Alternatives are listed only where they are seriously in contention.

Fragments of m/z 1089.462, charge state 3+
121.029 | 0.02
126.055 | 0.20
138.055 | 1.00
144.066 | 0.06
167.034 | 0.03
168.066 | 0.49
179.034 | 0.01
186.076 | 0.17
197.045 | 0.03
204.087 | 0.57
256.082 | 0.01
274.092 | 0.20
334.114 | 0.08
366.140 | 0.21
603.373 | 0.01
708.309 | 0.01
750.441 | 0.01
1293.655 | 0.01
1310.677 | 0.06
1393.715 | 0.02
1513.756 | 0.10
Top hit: NANFNFTELLK carrying about 1955 Da of N-glycan of unsettled composition, taking the precursor as the M+1 isotope peak
Assignment confidence: 0.90
Matched peaks: 138.055 ox HexNAc fragment | 144.066 ox HexNAc fragment | 168.066 ox HexNAc-2H2O | 186.076 ox HexNAc-H2O | 204.087 ox HexNAc | 274.092 ox NeuAc-H2O | 366.140 ox HexHexNAc | 603.373 y5 | 708.309 b6 | 750.441 y6 | 1310.677 Y0 | 1513.756 Y1

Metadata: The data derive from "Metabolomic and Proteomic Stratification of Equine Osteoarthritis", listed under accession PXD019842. The specimen is from Equus caballus. Recorded for this sample: material: synovial fluid; extract: native (no depletion). The sample was digested using trypsin. The instrument was Q Exactive.